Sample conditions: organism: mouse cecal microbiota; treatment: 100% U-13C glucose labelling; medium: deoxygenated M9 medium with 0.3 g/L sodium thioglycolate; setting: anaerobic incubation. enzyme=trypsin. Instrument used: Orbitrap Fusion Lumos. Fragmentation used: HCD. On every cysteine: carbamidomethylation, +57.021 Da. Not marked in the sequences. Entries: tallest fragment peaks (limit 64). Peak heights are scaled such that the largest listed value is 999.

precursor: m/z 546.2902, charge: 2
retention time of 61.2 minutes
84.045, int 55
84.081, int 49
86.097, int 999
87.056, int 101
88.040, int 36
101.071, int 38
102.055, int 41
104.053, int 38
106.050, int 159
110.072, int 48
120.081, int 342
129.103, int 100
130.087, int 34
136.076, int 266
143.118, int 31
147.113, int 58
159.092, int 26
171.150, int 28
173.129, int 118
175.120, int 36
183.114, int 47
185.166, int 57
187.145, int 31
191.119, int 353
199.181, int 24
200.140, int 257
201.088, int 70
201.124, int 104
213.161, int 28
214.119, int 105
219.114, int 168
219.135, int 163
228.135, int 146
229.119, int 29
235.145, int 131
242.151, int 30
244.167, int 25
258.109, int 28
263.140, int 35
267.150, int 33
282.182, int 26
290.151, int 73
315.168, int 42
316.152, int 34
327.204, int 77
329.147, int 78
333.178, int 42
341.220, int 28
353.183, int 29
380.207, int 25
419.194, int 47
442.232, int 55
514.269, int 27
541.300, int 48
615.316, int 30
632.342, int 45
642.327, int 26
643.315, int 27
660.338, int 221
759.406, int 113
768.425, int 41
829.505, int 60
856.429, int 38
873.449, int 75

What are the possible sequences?
AFAEQLVNLS
Probability: 99%

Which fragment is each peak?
[(106.05, "y1"), (219.14, "y2"), (333.18, "y3"), (219.11, "b2"), (290.15, "b3"), (419.19, "b4"), (660.34, "b6"), (759.41, "b7"), (873.45, "b8"), (88.04, "y1-H2O"), (201.12, "y2-H2O"), (315.17, "y3-H2O"), (316.15, "y3-NH3"), (642.33, "b6-H2O"), (643.32, "b6-NH3"), (856.43, "b8-NH3"), (191.12, "a2"), (632.34, "a6"), (185.17, "LV-CO internal"), (200.14, "NL-CO internal"), (201.09, "AE internal"), (213.16, "LV internal"), (214.12, "VN internal"), (228.14, "NL internal"), (242.15, "QL internal"), (258.11, "EQ internal"), (327.20, "LVN internal"), (329.15, "AEQ internal"), (341.22, "QLV internal"), (442.23, "AEQL internal"), (84.05, "immonium E-H2O"), (86.10, "immonium L/I"), (87.06, "immonium N"), (101.07, "immonium Q"), (102.06, "immonium E"), (120.08, "immonium F")]

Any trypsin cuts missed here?
No missed cleavages.

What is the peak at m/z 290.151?
Peak at m/z 290.151, assigned b3: the first 3 residues (AFA), charge 1+.

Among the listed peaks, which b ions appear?
b2, b3, b4, b6, b7 and b8.

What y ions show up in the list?
y1, y2 and y3.